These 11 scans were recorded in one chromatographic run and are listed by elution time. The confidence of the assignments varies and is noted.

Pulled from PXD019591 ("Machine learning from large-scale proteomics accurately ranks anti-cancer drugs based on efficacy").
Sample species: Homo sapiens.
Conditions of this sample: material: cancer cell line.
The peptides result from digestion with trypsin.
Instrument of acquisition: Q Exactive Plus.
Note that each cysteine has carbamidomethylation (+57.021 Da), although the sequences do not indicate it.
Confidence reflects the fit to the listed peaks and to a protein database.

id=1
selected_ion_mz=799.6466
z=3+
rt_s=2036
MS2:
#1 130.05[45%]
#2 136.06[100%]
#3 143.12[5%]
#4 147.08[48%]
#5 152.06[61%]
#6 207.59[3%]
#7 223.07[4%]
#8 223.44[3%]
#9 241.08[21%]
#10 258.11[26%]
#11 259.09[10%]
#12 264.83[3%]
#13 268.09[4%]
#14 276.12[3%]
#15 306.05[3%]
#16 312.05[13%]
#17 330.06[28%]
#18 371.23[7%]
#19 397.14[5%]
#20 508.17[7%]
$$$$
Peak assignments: none
Peptide matches: unassigned
Measured neutral mass: 2395.918 Da

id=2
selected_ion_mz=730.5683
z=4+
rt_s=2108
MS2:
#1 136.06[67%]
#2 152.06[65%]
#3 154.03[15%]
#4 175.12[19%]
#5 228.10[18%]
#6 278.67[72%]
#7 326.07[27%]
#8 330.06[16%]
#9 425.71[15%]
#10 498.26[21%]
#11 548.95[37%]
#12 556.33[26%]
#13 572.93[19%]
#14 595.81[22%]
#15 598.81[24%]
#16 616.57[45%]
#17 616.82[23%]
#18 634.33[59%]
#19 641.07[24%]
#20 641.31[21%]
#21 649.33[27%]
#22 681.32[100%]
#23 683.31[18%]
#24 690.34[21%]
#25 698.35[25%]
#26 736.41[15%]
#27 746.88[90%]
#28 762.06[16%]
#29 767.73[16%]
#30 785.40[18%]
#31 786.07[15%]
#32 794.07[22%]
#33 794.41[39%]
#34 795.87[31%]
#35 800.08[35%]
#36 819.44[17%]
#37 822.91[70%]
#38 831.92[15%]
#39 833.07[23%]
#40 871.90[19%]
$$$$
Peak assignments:
mz,ion
175.12,y(1)
556.33,y(4)
278.67,y(4)^2
683.31,y(11)^2
795.87,y(13)^2
326.07,b(3)
598.81,y(10)-H3PO4^2
634.33,y(11)-H3PO4^2
746.88,y(13)-H3PO4^2
228.10,b(3)-H3PO4
425.71,b(9)-H3PO4^2
Peptide matches:
  SGT[Phospho]PPRQGSITS[Phospho]PQANEQSVT[Phospho]PQRR (doubtful)
  SGT[Phospho]PPRQGSITS[Phospho]PQANEQS[Phospho]VTPQRR (doubtful)
  S[Phospho]GTPPRQGSITS[Phospho]PQANEQSVT[Phospho]PQRR (doubtful)
  S[Phospho]GTPPRQGSITS[Phospho]PQANEQS[Phospho]VTPQRR (doubtful)
Localization is not certain.
Measured neutral mass: 2918.244 Da

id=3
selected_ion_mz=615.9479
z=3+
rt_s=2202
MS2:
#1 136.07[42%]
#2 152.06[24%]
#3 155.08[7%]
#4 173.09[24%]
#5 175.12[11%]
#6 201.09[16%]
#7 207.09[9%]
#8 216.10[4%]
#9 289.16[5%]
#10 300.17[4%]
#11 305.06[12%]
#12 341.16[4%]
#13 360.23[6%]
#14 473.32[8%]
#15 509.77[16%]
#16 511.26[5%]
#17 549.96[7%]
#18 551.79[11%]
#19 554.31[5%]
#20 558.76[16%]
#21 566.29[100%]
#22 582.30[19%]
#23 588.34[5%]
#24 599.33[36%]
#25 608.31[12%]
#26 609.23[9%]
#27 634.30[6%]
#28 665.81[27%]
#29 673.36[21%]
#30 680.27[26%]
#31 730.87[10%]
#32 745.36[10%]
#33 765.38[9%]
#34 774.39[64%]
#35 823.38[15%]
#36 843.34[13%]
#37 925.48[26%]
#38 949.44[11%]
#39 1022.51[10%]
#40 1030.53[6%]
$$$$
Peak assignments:
mz,ion
175.12,y(1)
599.33,y(5)
300.17,y(5)^2
558.76,y(9)^2
665.81,y(11)^2
823.38,y(14)^2
201.09,b(2)
582.30,y(5)-NH3
509.77,y(9)-H3PO4^2
673.36,y(12)-H3PO4^2
730.87,y(13)-H3PO4^2
774.39,y(14)-H3PO4^2
173.09,a(2)
305.06,internal-HS[Phospho]
Peptide matches:
  AESDLVDGRHS[Phospho]PPMVR (fairly confident)
Error: -1.2 ppm
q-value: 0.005
Protein match: Phosphoribosyl pyrophosphate synthase-associated protein 2 (PRPSAP2, O60256)
Protein's organism: Homo sapiens
Measured neutral mass: 1844.822 Da

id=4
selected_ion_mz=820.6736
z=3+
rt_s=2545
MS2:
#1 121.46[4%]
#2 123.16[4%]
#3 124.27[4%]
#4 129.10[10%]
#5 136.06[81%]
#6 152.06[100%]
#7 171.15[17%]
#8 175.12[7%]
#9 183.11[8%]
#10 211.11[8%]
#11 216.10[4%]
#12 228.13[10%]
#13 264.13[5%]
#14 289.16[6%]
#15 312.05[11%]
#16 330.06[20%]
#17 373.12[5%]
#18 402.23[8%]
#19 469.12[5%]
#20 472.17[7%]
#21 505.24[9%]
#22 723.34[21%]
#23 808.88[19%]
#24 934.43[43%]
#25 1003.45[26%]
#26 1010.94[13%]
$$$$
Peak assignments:
mz,ion
175.12,y(1)
289.16,y(2)
505.24,y(4)
723.34,y(6)
934.43,y(8)
228.13,b(2)
1003.45,y(9)-H3PO4
808.88,y(14)-H3PO4^2
211.11,b(2)-NH3
Peptide matches:
  LNNGGSDSPCDLKS[Phospho]PNAFSENR picked at isotope +1 (leaning)
  LNN[Deamidated]GGS[Phospho]DSPCDLKSPNAFSENR (doubtful)
Protein match: Rab11 family-interacting protein 2 (RAB11FIP2, Q7L804)
Protein's organism: Homo sapiens
Measured neutral mass: 2458.999 Da (M+1 peak)

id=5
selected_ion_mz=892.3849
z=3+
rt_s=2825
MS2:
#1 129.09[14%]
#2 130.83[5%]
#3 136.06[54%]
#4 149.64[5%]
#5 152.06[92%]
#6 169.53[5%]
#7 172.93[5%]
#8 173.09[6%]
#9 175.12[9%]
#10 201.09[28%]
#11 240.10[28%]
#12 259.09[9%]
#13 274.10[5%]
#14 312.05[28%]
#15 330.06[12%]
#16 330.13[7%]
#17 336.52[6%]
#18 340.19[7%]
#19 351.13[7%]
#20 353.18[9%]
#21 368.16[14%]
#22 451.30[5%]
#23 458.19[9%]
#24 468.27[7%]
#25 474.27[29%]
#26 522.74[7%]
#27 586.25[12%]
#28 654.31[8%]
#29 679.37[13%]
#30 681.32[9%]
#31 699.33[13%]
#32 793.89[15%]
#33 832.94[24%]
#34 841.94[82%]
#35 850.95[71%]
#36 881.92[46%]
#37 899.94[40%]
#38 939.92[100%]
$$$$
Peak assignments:
mz,ion
175.12,y(1)
468.27,y(3)
679.37,y(5)
340.19,y(5)^2
522.74,y(8)^2
201.09,b(2)
330.13,b(3)
458.19,b(4)
586.25,b(5)
699.33,b(6)
654.31,y(11)-H3PO4^2
939.92,y(16)-H3PO4^2
681.32,b(6)-H2O
173.09,a(2)
Peptide matches:
  AEEQQLPPPLS[Phospho]PPS[Phospho]PST[Phospho]PNHRR (tentative)
  AEEQQLPPPLS[Phospho]PPS[Phospho]PS[Phospho]TPNHRR (doubtful)
Localization is not certain.
Measured neutral mass: 2674.133 Da

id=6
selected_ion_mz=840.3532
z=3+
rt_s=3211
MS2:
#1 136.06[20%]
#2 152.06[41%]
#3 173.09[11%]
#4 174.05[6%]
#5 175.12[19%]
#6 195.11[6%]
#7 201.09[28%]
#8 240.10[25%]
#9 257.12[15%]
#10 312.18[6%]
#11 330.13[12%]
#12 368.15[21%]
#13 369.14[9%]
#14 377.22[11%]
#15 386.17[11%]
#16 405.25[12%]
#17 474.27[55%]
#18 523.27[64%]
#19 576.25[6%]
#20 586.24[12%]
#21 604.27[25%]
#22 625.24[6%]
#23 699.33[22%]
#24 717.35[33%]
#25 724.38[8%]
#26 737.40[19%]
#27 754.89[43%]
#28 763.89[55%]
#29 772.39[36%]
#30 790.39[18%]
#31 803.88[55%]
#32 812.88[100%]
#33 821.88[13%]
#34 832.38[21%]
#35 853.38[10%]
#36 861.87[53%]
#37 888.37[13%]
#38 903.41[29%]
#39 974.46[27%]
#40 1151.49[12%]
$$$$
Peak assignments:
mz,ion
175.12,y(1)
312.18,y(2)
523.27,y(4)
888.37,y(7)
625.24,y(10)^2
201.09,b(2)
330.13,b(3)
586.24,b(5)
699.33,b(6)
790.39,y(7)-H3PO4
1151.49,y(10)-H3PO4
576.25,y(10)-H3PO4^2
861.87,y(15)-H3PO4^2
173.09,a(2)
368.15,internal-EQQ-H2O
386.17,internal-EQQ
405.25,internal-LPPP
Peptide matches:
  AEEQQLPPPLS[Phospho]PPS[Phospho]PST[Phospho]PNHR (leaning)
  AEEQQLPPPLS[Phospho]PPS[Phospho]PS[Phospho]TPNHR (doubtful)
Localization is not certain.
Protein match: Myosin phosphatase Rho-interacting protein (MPRIP, Q6WCQ1)
Protein's organism: Homo sapiens
Measured neutral mass: 2518.038 Da

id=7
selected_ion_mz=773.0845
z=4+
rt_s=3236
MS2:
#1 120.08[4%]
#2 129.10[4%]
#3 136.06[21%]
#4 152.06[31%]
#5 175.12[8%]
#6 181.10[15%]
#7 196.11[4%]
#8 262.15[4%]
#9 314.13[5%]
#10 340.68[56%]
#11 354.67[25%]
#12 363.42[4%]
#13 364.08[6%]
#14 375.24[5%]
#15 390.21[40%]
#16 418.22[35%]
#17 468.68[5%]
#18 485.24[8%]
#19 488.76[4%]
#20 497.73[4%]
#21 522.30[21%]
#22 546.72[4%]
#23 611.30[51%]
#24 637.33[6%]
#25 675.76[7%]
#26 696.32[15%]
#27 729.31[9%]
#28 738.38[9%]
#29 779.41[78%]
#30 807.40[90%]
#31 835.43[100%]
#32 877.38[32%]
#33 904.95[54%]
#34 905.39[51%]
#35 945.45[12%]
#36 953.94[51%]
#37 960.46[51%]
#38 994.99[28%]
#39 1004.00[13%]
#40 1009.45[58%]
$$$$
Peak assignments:
mz,ion
175.12,y(1)
262.15,y(2)
375.24,y(3)
522.30,y(4)
637.33,y(5)
738.38,y(6)
835.43,y(7)
418.22,y(7)^2
611.30,y(10)^2
953.94,y(16)^2
485.24,b(5)
905.39,b(9)
904.95,y(16)-H3PO4^2
354.67,b(8)-H3PO4^2
807.40,b(9)-H3PO4
877.38,a(9)
314.13,internal-PTD
120.08,imm. F
Peptide matches:
  RGEAAGS[Phospho]PVPT[Phospho]PPRS[Phospho]PAQEEPTDFLSR (fairly confident)
Error: -0.2 ppm
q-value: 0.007
Protein match: Bcl-2-like protein 12 (BCL2L12, Q9HB09)
Protein's organism: Homo sapiens
Measured neutral mass: 3088.309 Da

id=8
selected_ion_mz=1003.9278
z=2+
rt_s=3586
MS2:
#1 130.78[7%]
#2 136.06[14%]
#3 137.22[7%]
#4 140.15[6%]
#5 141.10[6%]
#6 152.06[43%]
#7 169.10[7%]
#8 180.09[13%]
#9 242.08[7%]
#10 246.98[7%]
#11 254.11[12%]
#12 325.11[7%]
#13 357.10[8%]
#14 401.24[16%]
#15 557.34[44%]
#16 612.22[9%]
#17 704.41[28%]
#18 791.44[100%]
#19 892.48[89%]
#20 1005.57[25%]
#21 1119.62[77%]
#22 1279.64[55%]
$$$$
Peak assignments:
mz,ion
401.24,y(4)
557.34,y(5)
704.41,y(6)
791.44,y(7)
892.48,y(8)
1005.57,y(9)
1119.62,y(10)
1279.64,y(11)
141.10,internal-PA-CO
169.10,internal-PA
Peptide matches:
  TTS[Phospho]GDDACNLTSFRPATL (doubtful)
  TT[Phospho]SGDDACNLTSFRPATL (doubtful)
  T[Phospho]TSGDDACNLTSFRPATL (doubtful)
Localization is not certain.
Protein match: Dedicator of cytokinesis protein 7 (DOCK7, Q96N67)
Protein's organism: Homo sapiens
Measured neutral mass: 2005.841 Da

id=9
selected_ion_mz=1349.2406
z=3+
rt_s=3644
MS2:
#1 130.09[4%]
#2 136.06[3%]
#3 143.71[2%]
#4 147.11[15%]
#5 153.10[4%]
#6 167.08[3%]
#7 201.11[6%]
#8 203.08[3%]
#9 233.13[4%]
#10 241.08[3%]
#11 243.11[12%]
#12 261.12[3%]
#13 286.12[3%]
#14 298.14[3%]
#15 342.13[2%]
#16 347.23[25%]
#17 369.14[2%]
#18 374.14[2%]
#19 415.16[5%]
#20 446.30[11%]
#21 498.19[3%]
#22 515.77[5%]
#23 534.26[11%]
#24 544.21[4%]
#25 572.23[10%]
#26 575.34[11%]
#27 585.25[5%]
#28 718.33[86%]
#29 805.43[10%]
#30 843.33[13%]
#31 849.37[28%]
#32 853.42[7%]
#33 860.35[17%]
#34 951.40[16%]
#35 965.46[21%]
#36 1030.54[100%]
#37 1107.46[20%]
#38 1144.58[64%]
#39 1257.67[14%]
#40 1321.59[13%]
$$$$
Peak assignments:
mz,ion
147.11,y(1)
347.23,y(3)
446.30,y(4)
575.34,y(5)
805.43,y(7)
1030.54,y(9)
515.77,y(9)^2
1144.58,y(10)
1257.67,y(11)
965.46,y(17)^2
203.08,b(2)
130.09,y(1)-NH3
286.12,internal-PMG
342.13,internal-DEP
415.16,internal-EPMG
544.21,internal-PMGEE
585.25,internal-PQTEE
Peptide matches:
  MAVES[Phospho]PSDSAENGQQIM[Oxidation]DEPMGEEEINPQTEEVSIK picked at isotope +1 (tentative)
  MAVESPS[Phospho]DSAENGQQIM[Oxidation]DEPMGEEEINPQTEEVSIK picked at isotope +1 (doubtful)
  MAVESPSDS[Phospho]AENGQQIM[Oxidation]DEPMGEEEINPQTEEVSIK picked at isotope +1 (doubtful)
  MAVES[Phospho]PSDSAEN[Deamidated]GQQIM[Oxidation]DEPMGEEEINPQTEEVSIK (doubtful)
Measured neutral mass: 4044.700 Da (M+1 peak)

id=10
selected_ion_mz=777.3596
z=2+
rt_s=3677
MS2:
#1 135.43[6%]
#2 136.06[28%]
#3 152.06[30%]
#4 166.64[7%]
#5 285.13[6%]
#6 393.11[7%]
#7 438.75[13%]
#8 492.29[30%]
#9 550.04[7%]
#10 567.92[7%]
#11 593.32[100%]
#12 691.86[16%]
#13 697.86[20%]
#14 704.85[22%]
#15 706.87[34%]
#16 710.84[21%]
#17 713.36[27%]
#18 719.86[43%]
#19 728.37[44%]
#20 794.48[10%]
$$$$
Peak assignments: none
Peptide matches: no confident match
Measured neutral mass: 1552.705 Da

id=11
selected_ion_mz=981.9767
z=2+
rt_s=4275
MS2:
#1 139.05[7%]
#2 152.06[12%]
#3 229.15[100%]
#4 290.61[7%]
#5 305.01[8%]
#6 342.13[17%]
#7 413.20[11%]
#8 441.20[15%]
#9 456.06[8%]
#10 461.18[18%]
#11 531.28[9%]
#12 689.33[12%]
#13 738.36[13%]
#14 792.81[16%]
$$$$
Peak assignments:
mz,ion
229.15,y(2)
689.33,y(6)
342.13,b(3)
441.20,b(4)
738.36,b(7)
413.20,a(4)
461.18,internal-PS[Phospho]PV
Peptide matches:
  DPEVPTVPAEAPAPS[Phospho]PVPL (fairly confident)
Error: +0.1 ppm
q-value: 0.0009
Protein match: Scavenger receptor class F member 2 (SCARF2, Q96GP6)
Protein's organism: Homo sapiens
Measured neutral mass: 1961.939 Da